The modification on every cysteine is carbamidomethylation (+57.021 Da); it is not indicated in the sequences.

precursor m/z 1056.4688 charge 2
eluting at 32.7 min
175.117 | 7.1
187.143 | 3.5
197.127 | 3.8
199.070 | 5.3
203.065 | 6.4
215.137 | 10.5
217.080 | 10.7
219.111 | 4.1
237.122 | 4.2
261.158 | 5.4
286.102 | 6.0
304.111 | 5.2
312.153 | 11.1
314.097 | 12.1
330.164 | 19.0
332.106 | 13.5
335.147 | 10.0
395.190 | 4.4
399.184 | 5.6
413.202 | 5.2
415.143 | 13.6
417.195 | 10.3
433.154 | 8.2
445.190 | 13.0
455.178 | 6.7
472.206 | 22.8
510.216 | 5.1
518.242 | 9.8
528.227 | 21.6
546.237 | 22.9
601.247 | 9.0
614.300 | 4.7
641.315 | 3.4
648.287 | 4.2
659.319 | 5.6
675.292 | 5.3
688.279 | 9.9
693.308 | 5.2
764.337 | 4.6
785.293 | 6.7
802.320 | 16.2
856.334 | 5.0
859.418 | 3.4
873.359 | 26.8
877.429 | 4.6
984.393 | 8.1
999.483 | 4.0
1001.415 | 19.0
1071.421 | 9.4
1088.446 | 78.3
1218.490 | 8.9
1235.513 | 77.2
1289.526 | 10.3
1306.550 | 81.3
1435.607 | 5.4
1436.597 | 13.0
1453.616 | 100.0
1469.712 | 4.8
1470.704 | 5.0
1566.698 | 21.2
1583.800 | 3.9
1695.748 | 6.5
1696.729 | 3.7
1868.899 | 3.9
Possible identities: {"LTDSEIFAFSQANSEHCR": "99%"}
Mods: only the fixed ones; Monoisotopic mass: 2110.9378 Da; Mass error: -7.0 ppm; Share of listed intensity explained: 91%; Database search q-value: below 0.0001; Protein: Phosphoribosylformylglycinamidine synthase (purL, A5FAQ1); Residues the ladder does not order: L1-T2
Peak annotations: 175.12: y(1), 335.15: y(2), 472.21: y(3), 601.25: y(4), 688.28: y(5), 802.32: y(6), 873.36: y(7), 1001.42: y(8), 1088.45: y(9), 1235.51: y(10), 1306.55: y(11), 1453.62: y(12), 1566.70: y(13), 1695.75: y(14), 215.14: b(2), 330.16: b(3), 417.20: b(4), 546.24: b(5), 659.32: b(6), 877.43: b(8), 455.18: y(3)-NH3, 785.29: y(6)-NH3, 856.33: y(7)-NH3, 984.39: y(8)-NH3, 1071.42: y(9)-NH3, 1218.49: y(10)-NH3, 1289.53: y(11)-NH3, 1435.61: y(12)-H2O, 1436.60: y(12)-NH3, 197.13: b(2)-H2O, 312.15: b(3)-H2O, 399.18: b(4)-H2O, 528.23: b(5)-H2O, 641.32: b(6)-H2O, 859.42: b(8)-H2O, 187.14: a(2), 518.24: a(5), 199.07: internal-TD-H2O, 203.07: internal-DS, 217.08: internal-TD, 219.11: internal-FA, 261.16: internal-IF, 286.10: internal-TDS-H2O, 304.11: internal-TDS, 314.10: internal-DSE-H2O, 332.11: internal-DSE, 433.15: internal-TDSE, 445.19: internal-DSEI

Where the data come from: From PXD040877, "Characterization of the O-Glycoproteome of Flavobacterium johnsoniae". Species sampled: Flavobacterium johnsoniae UW101. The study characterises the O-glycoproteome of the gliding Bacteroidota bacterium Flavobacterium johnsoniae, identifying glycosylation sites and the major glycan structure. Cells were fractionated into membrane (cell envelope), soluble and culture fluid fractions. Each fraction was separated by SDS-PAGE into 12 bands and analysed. The sample: strain: UW101; material: soluble fraction; extract: SDS-PAGE gel bands, trypsin digest. The proteins had been digested by trypsin. What were the spectra measured on? Orbitrap Fusion Lumos.